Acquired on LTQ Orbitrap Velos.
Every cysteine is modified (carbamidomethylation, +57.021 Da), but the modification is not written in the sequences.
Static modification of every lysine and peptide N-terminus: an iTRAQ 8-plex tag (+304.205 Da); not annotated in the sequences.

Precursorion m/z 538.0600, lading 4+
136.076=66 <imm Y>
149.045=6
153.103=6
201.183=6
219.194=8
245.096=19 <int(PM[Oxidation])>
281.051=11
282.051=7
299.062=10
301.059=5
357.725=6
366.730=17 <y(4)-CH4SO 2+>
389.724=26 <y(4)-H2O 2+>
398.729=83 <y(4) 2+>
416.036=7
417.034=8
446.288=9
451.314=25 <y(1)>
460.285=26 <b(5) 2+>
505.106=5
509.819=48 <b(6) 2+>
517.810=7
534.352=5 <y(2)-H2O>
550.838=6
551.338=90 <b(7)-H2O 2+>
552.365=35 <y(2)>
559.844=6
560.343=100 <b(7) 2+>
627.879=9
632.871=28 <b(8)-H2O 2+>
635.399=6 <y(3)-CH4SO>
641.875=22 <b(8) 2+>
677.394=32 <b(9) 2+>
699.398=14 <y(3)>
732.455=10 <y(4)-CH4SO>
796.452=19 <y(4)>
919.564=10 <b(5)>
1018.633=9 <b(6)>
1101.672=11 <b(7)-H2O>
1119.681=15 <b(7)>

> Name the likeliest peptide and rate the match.
RFTPIVTYAPM[Oxidation]TK
Reliability: fairly high